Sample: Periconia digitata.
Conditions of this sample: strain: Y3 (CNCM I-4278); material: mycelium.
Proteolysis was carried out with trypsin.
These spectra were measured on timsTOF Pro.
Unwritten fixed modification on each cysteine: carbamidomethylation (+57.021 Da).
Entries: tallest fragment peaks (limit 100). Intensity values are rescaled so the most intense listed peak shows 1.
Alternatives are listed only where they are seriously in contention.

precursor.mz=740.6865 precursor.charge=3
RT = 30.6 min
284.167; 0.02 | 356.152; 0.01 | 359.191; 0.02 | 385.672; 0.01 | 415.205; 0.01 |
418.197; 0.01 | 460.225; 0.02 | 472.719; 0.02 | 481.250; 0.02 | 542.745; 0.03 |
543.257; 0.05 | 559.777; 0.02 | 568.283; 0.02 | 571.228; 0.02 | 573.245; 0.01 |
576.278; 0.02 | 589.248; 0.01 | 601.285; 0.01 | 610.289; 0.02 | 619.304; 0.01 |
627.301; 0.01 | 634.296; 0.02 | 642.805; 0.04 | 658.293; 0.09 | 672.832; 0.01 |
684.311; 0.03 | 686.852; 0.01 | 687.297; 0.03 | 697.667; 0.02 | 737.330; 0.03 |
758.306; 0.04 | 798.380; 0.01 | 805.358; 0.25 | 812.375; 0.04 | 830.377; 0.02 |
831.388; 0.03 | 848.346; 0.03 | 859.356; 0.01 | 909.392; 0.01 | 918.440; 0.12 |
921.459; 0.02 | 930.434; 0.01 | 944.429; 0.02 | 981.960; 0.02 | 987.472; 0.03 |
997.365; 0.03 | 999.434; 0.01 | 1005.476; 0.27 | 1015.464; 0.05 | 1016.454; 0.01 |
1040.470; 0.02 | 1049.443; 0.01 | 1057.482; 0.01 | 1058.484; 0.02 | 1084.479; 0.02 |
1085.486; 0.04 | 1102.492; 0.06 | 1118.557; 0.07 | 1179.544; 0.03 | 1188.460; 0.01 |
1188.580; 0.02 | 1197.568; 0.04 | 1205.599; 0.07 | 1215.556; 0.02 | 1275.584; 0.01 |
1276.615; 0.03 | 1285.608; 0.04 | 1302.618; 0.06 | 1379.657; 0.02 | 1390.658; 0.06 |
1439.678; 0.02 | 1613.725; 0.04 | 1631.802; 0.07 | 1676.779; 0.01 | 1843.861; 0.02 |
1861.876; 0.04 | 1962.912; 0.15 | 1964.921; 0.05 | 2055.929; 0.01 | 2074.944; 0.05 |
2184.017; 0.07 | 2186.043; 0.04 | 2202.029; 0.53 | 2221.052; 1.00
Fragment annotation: 284.17 y2, 415.21 y3, 543.26 y4, 658.29 y5, 805.36 y6, 918.44 y7, 1005.48 y8, 1118.56 y9, 559.78 y9^2+, 1205.60 y10, 1276.62 y11, 1390.66 y12, 1631.80 y14, 1861.88 y16, 1962.91 y17, 981.96 y17^2+, 359.19 b3, 589.25 b5, 830.38 b7, 944.43 b8, 472.72 b8^2+, 1015.46 b9, 1102.49 b10, 1215.56 b11, 1302.62 b12, 987.47 y8-18, 1188.58 y10-17, 1843.86 y16-18, 571.23 b5-18, 684.31 b6-18, 812.38 b7-18, 1084.48 b10-18, 1085.49 b10-17, 542.75 b10-18^2+, 1197.57 b11-18, 1285.61 b12-17, 642.81 b12-18^2+, 2055.93 b18-18
Best hit: EKTDDLQNASLSLFDQMHK (secure)
Modified residues: none
Molecular formula: C94H150N26O34S
Backbone bonds with an ion: 14 of 18
Source protein: Iron-sulfur cluster biogenesis chaperone, mitochondrial (PDIGIT_LOCUS10318, A0A9W4UK86)
Residues: 634-652
Taxon: Periconia digitata